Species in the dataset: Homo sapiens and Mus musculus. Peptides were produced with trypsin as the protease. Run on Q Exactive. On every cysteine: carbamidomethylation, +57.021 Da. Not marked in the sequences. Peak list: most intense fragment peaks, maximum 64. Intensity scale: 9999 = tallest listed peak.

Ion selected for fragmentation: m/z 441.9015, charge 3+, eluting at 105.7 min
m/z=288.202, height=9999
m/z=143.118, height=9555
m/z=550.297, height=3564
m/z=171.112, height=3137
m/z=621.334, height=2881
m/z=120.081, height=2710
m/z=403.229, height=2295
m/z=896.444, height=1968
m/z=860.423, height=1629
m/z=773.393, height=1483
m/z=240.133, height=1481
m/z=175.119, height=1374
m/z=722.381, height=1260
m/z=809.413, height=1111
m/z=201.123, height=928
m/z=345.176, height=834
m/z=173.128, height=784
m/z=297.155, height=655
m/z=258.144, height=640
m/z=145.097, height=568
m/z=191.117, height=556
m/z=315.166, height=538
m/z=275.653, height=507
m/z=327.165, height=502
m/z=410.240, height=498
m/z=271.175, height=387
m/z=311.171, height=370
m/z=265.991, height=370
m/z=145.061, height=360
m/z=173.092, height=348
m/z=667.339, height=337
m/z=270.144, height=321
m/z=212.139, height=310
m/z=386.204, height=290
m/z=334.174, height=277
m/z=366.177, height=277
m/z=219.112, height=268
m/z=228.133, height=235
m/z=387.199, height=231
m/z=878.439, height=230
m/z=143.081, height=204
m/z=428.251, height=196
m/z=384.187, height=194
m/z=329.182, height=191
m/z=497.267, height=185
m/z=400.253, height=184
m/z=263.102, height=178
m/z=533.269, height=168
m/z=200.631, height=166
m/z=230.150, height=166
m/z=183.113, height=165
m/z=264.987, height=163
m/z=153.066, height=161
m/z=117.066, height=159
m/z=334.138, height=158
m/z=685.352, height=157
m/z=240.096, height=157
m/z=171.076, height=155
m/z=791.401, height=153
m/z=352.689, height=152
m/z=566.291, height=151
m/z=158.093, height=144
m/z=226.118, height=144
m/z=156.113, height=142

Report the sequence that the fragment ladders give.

Given a precursor m/z of 441.9015 and a charge of 3+, the neutral mass equals 1322.683 Da.

Series: y; read from: C-terminus; start: water plus a proton (19.018):
y1 175.119: +156.101 = R
y2 288.202: +113.083 = L/I
y3 403.229: +115.027 = D
y4 550.297: +147.068 = F
y5 621.334: +71.037 = A
y6 722.381: +101.047 = T
y7 809.413: +87.032 = S
y8 896.444: +87.031 = S
Subtracting the last y ion from MH+: 427.25 = a gap, not read here

Beginning at a proton (1.007), read the b ions from the N-terminus:
b2 171.112: +170.105 = a gap that may be A + V, or G + L/I (this step gives no order)
b3 228.133: +57.021 = G
b4 315.166: +87.033 = S
b5 428.251: +113.085 = L/I

These steps get as far as <170.105>GSLSSTAFDLR, leaving the gaps open. Any L could be I.

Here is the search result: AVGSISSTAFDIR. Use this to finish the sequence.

Gap 170.105 -> AV (170.106)
Calculated mass 1322.683 Da; observed 1322.683 Da.

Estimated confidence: 99%
Interpreted peaks: 117.066 [int(GS-CO)] | 120.081 [immonium F] | 143.118 [a2] | 145.061 [int(GS)] | 145.097 [int(TA-CO)] | 158.093 [y1-NH3] | 171.112 [b2] | 173.092 [int(TA)] | 173.128 [int(SI-CO)] | 175.119 [y1] | 183.113 [int(SI-H2O)] | 191.117 [int(AF-CO)] | 201.123 [int(SI)] | 219.112 [int(AF)] | 228.133 [b3] | 240.133 [int(GSI-H2O)] | 258.144 [int(GSI)] | 263.102 [int(FD)] | 271.175 [y2-NH3] | 275.653 [y4++] | 288.202 [y2] | 297.155 [b4-H2O] | 311.171 [y5++] | 315.166 [b4] | 334.138 [int(AFD)] | 345.176 [int(GSIS)] | 352.689 [y6-H2O++] | 386.204 [y3-NH3] | 400.253 [a5] | 403.229 [y3] | 410.240 [b5-H2O] | 428.251 [b5] | 497.267 [b6-H2O] | 533.269 [y4-NH3] | 550.297 [y4] | 621.334 [y5] | 685.352 [b8-H2O] | 722.381 [y6] | 791.401 [y7-H2O] | 809.413 [y7] | 878.439 [y8-H2O] | 896.444 [y8]